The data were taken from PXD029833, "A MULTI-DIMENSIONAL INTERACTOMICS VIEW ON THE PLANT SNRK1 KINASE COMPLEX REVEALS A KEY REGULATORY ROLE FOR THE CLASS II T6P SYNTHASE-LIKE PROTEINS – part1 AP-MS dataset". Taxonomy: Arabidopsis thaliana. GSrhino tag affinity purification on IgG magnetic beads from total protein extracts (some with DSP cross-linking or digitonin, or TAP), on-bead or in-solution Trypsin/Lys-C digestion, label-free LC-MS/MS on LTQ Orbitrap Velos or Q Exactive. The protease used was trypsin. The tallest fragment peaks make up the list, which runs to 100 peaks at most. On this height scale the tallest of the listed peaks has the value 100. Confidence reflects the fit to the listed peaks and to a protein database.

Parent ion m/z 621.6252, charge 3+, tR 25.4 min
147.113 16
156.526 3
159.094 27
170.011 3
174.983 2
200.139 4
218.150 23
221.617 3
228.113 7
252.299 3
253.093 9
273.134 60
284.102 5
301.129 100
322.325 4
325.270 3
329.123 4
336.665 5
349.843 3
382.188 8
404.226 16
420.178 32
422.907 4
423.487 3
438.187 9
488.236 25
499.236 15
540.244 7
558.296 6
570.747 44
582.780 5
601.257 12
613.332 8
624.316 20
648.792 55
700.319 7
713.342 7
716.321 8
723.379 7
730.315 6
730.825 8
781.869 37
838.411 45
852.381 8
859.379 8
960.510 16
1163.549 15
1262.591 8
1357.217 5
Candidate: HYHYVSTHDVGYWAK
Certainty: 0.99
Monoisotopic mass: 1861.8536 Da; Precursor mass error: +0.1 ppm; Measured neutral mass: 1861.854 Da; Order not fixed by the main ion series: H1-Y2, S6-T7
Interpreted peaks:
m/z 147.113: y1+
m/z 159.094: immonium W
m/z 200.139: y2-H2O+
m/z 218.150: y2+
m/z 253.093: internal HD
m/z 273.134: a2+
m/z 301.129: b2+
m/z 404.226: y3+
m/z 420.178: b3-H2O+
m/z 438.187: b3+
m/z 488.236: y8++
m/z 570.747: b9++
m/z 601.257: b4+
m/z 624.316: y5+
m/z 648.792: b11++
m/z 700.319: b5+
m/z 713.342: y12++
m/z 723.379: y6+
m/z 730.315: b12++
m/z 781.869: y13++
m/z 838.411: y7+
m/z 1163.549: y10+
m/z 1262.591: y11+